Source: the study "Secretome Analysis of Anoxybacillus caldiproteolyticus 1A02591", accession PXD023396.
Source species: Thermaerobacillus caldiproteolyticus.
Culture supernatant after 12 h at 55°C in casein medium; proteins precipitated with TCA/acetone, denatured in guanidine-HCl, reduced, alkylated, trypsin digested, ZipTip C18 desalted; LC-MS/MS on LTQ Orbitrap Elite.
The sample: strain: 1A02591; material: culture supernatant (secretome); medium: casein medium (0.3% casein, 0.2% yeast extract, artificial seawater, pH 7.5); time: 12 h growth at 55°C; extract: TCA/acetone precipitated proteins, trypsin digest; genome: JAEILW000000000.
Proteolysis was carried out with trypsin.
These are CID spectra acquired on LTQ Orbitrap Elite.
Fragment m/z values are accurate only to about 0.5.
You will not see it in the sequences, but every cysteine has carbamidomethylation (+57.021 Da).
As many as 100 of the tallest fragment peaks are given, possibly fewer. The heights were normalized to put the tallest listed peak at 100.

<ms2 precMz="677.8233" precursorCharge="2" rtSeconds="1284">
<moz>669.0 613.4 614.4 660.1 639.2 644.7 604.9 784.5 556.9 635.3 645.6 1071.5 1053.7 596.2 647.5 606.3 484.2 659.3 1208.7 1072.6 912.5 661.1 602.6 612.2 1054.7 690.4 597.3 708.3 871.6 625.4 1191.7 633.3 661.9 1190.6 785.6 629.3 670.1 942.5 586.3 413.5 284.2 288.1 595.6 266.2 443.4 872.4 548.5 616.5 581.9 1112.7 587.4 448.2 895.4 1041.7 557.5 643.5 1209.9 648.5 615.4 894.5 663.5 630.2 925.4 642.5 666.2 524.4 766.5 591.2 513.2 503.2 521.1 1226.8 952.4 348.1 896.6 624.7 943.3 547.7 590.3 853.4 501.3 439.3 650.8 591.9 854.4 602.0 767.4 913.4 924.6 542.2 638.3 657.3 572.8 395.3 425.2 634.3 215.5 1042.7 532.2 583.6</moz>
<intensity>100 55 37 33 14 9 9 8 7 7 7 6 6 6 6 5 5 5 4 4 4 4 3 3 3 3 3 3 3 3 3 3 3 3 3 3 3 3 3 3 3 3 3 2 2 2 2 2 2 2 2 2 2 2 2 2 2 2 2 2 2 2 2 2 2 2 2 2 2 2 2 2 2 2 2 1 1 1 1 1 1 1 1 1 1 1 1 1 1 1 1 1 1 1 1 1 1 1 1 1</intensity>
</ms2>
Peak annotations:
y2 284.2
y3 413.5
y5 647.5
y6 784.5
y7 912.5
y8 1041.7
y9 1112.7
y10(2+) 613.4
b4 443.4
b6 708.3
b7 871.6
b8 942.5
b9 1071.5
y2-H2O 266.2
y5-H2O 629.3
y7-H2O 894.5
y7-NH3 895.4
b6-H2O 690.4
b9-H2O 1053.7
b10-H2O 1190.6
b10-NH3 1191.7
precursor-H2O(2+) 669.0
y5 iso1 648.5
y6 iso1 785.6
y7-NH3 iso1 896.6
y7 iso1 913.4
b8 iso1 943.3
y8 iso1 1042.7
b9 iso1 1072.6
Leading candidate: ELAEQHYAEHK
Match confidence: almost certain
Monoisotopic mass: 1353.6313 Da | Bond coverage: 9 of 10 | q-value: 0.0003 | Protein match: Nucleoside diphosphate kinase (ndk, A0A7V9Z6Q1) | Residues: 43-53 | Species: Thermaerobacillus caldiproteolyticus | Measured neutral mass: 1353.632 Da